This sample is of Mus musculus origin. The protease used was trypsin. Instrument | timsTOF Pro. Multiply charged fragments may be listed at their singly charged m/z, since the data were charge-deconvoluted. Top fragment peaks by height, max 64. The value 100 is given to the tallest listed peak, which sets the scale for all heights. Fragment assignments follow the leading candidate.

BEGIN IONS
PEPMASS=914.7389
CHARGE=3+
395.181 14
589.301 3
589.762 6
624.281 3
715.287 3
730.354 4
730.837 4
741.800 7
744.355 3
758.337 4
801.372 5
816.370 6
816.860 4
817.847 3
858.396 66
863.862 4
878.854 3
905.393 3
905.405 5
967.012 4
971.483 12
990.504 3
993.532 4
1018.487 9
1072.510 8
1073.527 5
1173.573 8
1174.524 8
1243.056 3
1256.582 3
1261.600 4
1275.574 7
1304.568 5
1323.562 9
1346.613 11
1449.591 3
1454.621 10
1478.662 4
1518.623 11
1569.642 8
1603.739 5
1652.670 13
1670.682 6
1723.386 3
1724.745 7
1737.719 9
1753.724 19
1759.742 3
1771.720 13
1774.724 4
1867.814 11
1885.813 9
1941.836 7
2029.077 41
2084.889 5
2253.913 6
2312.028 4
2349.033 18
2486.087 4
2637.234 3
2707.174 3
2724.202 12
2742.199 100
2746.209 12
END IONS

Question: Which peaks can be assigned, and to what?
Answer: 744.36 y6; 801.37 y7; 858.40 y8; 971.48 y9; 1173.57 y11; 1724.75 y16; 1174.52 y21²⁺; 1243.06 y22²⁺; 395.18 b3; 758.34 b6; 905.41 b7; 1018.49 b8; 589.76 b9²⁺; 741.80 b12²⁺; 1569.64 b13; 1670.68 b14; 1771.72 b15; 1941.84 b17; 624.28 b10-H2O²⁺; 1304.57 b11-H2O; 1652.67 b14-H2O; 1753.72 b15-H2O; 2742.20 parent

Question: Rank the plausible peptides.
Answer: AWHPEHFLC[Carbamidomethyl]SGC[Carbamidomethyl]STTLGGSSFFEK, probability 0.99

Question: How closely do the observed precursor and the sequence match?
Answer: Calculation gives m/z 914.7407, hence an error of -2.0 ppm.

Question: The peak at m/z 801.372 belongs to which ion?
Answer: m/z 801.372 is labelled y7, which refers to the last 7 residues (GSSFFEK), charge 1+.